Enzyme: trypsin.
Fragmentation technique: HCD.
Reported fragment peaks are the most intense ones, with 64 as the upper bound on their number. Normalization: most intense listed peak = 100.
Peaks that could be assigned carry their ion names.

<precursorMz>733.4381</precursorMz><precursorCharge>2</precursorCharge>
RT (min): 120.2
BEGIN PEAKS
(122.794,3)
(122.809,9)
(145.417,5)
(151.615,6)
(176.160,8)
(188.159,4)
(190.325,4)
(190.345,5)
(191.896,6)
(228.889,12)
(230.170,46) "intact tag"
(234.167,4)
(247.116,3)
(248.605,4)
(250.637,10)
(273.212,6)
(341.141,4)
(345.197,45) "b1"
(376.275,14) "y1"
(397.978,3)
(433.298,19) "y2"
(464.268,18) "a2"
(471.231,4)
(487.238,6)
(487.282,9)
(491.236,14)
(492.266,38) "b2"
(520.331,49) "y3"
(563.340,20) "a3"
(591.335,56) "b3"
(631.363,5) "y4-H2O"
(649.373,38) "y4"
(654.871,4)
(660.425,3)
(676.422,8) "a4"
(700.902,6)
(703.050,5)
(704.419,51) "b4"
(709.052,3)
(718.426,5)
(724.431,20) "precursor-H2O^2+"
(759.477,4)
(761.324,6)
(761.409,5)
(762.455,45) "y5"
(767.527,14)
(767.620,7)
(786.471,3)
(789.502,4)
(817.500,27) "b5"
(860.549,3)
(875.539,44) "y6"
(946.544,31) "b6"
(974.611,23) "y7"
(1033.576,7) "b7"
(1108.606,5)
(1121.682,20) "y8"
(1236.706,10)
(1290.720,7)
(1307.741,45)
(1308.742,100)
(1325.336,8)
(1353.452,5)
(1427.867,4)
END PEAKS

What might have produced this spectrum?
[TMT6plex]-DFVLLESGK[TMT6plex]
ID confidence: 0.99

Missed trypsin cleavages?
It has none.

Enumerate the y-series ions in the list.
y1, y2, y3, y4, y5, y6, y7 and y8.

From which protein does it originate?
Hydroxymethylpyrimidine/phosphomethylpyrimidine kinase (thiD_2, A0A6N2XYH0), residues 191 to 199; number of other genes with the same peptide: 1.